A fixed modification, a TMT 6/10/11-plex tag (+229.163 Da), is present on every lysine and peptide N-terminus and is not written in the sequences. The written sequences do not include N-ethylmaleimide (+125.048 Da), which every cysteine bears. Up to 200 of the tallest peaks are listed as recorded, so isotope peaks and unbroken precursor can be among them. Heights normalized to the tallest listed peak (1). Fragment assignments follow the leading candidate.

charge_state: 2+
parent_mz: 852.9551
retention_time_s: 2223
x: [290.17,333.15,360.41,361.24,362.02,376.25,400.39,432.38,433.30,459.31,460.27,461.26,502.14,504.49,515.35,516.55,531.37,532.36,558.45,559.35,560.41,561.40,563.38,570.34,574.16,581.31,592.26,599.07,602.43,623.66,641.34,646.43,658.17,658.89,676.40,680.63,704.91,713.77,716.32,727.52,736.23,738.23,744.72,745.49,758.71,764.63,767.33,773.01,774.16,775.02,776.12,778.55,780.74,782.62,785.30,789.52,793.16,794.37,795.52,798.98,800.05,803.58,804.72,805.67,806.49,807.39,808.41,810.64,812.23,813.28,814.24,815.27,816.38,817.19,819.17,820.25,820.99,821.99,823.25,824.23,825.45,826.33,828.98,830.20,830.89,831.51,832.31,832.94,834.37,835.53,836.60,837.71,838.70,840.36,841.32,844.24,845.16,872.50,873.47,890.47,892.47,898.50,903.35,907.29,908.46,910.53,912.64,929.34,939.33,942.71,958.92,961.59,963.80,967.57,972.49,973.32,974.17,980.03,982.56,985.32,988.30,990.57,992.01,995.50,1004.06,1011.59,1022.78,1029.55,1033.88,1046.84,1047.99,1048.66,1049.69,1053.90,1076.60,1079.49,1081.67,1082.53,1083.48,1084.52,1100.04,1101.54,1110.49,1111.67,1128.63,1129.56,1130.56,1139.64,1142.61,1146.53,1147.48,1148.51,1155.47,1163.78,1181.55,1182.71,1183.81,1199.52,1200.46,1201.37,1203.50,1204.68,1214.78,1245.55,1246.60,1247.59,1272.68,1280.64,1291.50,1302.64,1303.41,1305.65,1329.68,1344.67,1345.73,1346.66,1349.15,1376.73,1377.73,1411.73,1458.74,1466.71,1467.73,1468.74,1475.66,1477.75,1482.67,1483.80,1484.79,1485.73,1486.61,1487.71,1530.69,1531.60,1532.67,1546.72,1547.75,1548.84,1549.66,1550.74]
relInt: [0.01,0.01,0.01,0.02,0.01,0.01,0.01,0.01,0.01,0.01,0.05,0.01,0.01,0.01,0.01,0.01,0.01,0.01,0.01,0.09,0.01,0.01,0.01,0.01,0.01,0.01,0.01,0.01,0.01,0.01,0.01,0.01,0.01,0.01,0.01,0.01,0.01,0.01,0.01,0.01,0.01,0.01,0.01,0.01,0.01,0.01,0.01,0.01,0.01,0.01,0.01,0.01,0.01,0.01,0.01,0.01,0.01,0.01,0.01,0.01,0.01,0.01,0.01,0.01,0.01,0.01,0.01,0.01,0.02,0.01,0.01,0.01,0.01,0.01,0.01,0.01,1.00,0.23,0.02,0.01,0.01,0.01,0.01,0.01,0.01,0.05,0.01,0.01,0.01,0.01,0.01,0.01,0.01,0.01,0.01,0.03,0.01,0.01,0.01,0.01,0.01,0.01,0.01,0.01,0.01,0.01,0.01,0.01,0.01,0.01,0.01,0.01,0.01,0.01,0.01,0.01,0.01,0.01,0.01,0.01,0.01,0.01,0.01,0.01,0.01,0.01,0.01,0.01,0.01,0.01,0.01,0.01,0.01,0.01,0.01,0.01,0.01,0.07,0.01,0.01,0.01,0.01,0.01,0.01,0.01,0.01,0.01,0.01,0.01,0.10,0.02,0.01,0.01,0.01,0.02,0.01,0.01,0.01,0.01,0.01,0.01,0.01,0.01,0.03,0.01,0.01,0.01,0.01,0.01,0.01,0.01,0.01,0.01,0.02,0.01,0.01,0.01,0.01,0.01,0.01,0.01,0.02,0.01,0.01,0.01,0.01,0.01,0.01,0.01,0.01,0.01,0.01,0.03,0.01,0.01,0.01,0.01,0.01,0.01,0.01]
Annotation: 361.24 (b1), 460.27 (b2), 461.26 (b2 isotope), 559.35 (b3), 560.41 (b3 isotope), 1146.53 (y10), 1147.48 (y10 isotope), 1245.55 (y11), 1246.60 (y11 isotope), 1344.67 (y12), 1345.73 (y12 isotope), 1530.69 (b12), 1531.60 (b12 isotope)
Best candidate: MVVPSM[+15.9949]ANQVIDR
Certainty: 90%
Molecular formula: C69[13C]4H126N19[15N]O22S2
Calculated monoisotopic mass: 1703.8902 Da
Intensity explained: 16%
Observed mass: 1703.896 Da

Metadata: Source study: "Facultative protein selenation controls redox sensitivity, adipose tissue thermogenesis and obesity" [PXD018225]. Derived from Mus musculus. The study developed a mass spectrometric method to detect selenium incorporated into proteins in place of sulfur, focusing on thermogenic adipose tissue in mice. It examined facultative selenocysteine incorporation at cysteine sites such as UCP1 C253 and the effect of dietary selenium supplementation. Proteins were subjected to digestion with trypsin. For these measurements the instrument was LTQ Orbitrap Velos and fragmentation was done by CID. Fragment m/z values are accurate only to about 0.5.